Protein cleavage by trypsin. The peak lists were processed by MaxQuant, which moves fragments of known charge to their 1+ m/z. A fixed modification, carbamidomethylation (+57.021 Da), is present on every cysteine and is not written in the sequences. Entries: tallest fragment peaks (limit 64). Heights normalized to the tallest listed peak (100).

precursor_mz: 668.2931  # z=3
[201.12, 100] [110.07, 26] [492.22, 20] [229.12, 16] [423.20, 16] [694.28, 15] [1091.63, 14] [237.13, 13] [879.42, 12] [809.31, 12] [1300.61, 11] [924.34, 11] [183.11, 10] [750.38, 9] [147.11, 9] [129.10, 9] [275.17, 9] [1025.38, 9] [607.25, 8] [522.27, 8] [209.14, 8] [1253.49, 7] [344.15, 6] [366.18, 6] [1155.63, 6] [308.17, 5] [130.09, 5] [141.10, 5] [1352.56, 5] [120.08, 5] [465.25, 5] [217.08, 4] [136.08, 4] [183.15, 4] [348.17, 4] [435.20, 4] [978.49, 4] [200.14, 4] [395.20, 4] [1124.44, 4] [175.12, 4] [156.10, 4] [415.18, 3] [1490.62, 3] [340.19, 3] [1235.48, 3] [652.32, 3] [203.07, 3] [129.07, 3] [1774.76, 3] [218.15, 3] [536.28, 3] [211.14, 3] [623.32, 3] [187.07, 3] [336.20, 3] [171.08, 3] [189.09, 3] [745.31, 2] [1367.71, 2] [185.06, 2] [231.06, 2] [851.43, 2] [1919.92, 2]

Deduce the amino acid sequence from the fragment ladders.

Charge 3+ and m/z 668.2931 put the neutral mass of the precursor at 2001.857 Da.

From the C-terminus, the y series, with water plus one proton (19.018) as its origin:
y1 147.11: +128.09 = K
y2 218.15: +71.04 = A
y3 275.17: +57.02 = G
y4 435.20: +160.03 = C(+57.02)
y5 492.22: +57.02 = G
y6 607.25: +115.03 = D
y7 694.28: +87.03 = S
y8 809.31: +115.03 = D
y9 924.34: +115.03 = D
y10 1025.38: +101.04 = T
y12 1253.49: +228.11 = possibly D + L/I, or E + V, or M + P
y13 1352.56: +99.07 = V
y ion 1774.76: +422.20 = a gap that this step does not resolve
From: last y ion; to: whole peptide (MH+); difference: 228.10 = possibly D + L/I, or E + V, or M + P, or N + N

The b-ion series, read from the N-terminus, with a start of 1.007 (one proton):
b2 229.12: +228.11 = possibly D + L/I, or E + V, or M + P
b3 344.15: +115.03 = D
b4 415.18: +71.03 = A
b ion 750.38: +335.20 = a gap that this step does not resolve
b ion 879.42: +129.04 = E
b ion 978.49: +99.07 = V

The complement of y 1352.56 lies 236.13 from b 415.18: possibly H + V

What the steps support is [228.11]DA[236.13]VEVTDDSDGCGAK; they leave the rest open.

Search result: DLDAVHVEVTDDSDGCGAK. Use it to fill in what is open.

228.11 Da is DL, whose residues add up to 228.111.
236.13 Da is VH, whose residues add up to 236.127.
Its calculated mass is 2001.859 Da, and the precursor gives 2001.857.

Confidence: confident, 99%
Ion assignments:
mz,ion
110.07,H immonium
129.07,GA internal
129.10,y1-18
130.09,y1-17
147.11,y1
185.06,DS-18 internal
187.07,DA internal
189.09,TD-28 internal
200.14,y2-18
201.12,a2
203.07,DS internal
209.14,VH-28 internal
217.08,TD internal
218.15,y2
229.12,b2
231.06,DD internal
237.13,VH internal
275.17,y3
308.17,AVH internal
336.20,VHV internal
344.15,b3
348.17,HVE-18 internal
366.18,HVE internal
415.18,b4
423.20,DAVH internal
435.20,y4
465.25,VHVE internal
492.22,y5
607.25,y6
694.28,y7
745.31,y14^2
750.38,b7
809.31,y8
851.43,a8
879.42,b8
924.34,y9
978.49,b9
1025.38,y10
1235.48,y12-18
1253.49,y12
1352.56,y13
1774.76,y17